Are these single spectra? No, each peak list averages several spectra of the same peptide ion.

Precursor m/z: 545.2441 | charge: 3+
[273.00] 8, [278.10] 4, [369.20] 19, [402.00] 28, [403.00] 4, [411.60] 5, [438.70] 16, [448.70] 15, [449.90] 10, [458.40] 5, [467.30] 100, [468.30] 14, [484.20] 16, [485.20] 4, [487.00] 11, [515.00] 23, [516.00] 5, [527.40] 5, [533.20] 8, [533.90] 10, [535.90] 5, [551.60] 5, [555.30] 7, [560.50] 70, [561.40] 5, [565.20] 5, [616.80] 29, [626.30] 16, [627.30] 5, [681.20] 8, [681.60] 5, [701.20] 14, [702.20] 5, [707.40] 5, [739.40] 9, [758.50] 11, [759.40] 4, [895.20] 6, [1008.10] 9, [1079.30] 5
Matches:
#1 C[Pyro-carbamidomethyl]EEIWGHLAADGHR [99%]
Backbone bonds with an ion: 10 of 13
Residues whose order the peaks leave open: C1-E2, G12-R14
What each peak is: y3 (369.20); y4 (484.20); y5 (555.30); y5++ (278.10); y6 (626.30); y7 (739.40); y8++ (438.70); y9++ (467.30); y10++ (560.50); y11++ (616.80); y11+++ (411.60); y12++ (681.20); b2 (273.00); b3 (402.00); b4 (515.00); b5 (701.20); b7 (895.20); b9 (1079.30); b3 iso1 (403.00); y4 iso1 (485.20); b4 iso1 (516.00); y6 iso1 (627.30); b5 iso1 (702.20)

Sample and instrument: Derived from Escherichia coli. Ion dissociation was performed by CID. Expect fragment mass errors of up to 0.5 m/z.